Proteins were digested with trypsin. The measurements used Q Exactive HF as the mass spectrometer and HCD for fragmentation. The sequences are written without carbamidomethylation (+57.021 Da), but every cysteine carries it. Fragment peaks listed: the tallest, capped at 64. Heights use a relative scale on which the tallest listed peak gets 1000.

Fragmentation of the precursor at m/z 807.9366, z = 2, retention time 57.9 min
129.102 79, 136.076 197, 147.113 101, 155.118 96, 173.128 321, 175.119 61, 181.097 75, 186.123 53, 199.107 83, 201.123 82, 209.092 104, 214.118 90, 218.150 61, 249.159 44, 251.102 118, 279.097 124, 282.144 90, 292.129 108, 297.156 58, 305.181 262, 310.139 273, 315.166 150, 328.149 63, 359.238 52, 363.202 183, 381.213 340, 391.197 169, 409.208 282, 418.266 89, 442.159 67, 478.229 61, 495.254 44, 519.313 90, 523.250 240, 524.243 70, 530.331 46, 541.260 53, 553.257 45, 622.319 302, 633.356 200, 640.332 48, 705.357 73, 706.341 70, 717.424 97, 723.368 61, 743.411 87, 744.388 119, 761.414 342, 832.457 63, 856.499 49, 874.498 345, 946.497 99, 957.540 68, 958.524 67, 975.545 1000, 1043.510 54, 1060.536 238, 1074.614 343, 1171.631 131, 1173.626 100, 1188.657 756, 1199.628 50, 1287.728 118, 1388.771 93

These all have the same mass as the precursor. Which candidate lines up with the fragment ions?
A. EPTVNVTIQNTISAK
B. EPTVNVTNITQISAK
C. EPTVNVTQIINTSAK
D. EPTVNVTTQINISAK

It is A, EPTVNVTIQNTISAK. Count the b and y ions that match: 18 for A, 14 for B, 14 for C and 14 for D.

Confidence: high, 99%
Peaks accounted for:
129.10	y1-H2O+
147.11	y1+
186.12	internal VN-CO
199.11	a2+
201.12	y2-NH3+
209.09	b2-H2O+
214.12	internal VN
218.15	y2+
297.16	internal TVN-H2O
305.18	y3+
310.14	b3-H2O+
315.17	internal TVN
328.15	b3+
381.21	y7++
409.21	b4-H2O+
418.27	y4+
519.31	y5+
523.25	b5-H2O+
541.26	b5+
622.32	b6-H2O+
633.36	y6+
640.33	b6+
723.37	b7-H2O+
743.41	y14++
744.39	y7-NH3+
761.41	y7+
874.50	y8+
957.54	y9-H2O+
958.52	y9-NH3+
975.55	y9+
1074.61	y10+
1171.63	y11-NH3+
1188.66	y11+
1287.73	y12+
1388.77	y13+
Another precursor seems to contribute: DYYLNNDSATVAIR [z=2] - y1+ 175.12, b2+ 279.10, y3+ 359.24, b3+ 442.16, y7+ 717.42, y9+ 946.50, y10+ 1060.54, y11+ 1173.63